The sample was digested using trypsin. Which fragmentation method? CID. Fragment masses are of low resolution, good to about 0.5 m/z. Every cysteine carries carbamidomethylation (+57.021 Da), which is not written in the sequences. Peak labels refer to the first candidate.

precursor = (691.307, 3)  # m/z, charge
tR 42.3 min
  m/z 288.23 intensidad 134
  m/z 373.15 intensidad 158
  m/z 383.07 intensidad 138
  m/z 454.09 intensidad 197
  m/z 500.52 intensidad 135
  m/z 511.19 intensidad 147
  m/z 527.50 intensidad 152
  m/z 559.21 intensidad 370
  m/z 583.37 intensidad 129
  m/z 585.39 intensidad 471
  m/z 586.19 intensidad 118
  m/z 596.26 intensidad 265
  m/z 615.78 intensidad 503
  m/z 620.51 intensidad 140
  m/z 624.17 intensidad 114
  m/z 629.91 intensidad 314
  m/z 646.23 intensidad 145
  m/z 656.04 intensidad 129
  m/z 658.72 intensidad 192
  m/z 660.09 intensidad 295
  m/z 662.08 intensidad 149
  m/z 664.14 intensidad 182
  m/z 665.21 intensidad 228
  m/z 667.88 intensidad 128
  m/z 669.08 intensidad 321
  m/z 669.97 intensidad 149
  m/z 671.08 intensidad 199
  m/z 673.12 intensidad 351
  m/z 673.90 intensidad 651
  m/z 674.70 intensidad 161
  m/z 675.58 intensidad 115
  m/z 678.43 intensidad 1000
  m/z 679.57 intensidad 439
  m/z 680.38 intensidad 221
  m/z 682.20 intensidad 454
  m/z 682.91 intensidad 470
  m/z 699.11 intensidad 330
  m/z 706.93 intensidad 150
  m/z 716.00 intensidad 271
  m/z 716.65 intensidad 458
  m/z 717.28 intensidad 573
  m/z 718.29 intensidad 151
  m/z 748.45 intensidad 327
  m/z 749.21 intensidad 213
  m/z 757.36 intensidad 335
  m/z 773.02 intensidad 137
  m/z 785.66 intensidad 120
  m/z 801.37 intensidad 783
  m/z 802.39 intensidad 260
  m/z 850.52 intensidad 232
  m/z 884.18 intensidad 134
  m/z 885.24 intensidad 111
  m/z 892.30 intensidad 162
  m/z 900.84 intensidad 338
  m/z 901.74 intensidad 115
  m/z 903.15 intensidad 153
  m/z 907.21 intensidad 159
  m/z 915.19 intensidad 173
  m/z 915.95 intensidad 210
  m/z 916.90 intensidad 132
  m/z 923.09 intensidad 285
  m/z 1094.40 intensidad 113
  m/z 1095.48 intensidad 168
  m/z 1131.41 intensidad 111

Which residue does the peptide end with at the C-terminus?
Arginine, R.

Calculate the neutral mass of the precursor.
The calculation (m/z − 1.00728) × 3 returns 2070.899 Da.

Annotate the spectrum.
373.15: y3; 454.09: b10^2+; 559.21: y5; 583.37: y10^2+; 585.39: b12^2+; 660.09: y6; 678.43: b13^2+; 706.93: b14^2+; 717.28: y7; 718.29: y7 M+1; 748.45: b15-H2O^2+; 757.36: b15^2+; 785.66: b16^2+; 850.52: b17^2+; 900.84: b18^2+; 907.21: b10

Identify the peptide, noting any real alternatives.
SHPGGPSASEFDWGTGETPR
Posterior probability: 99%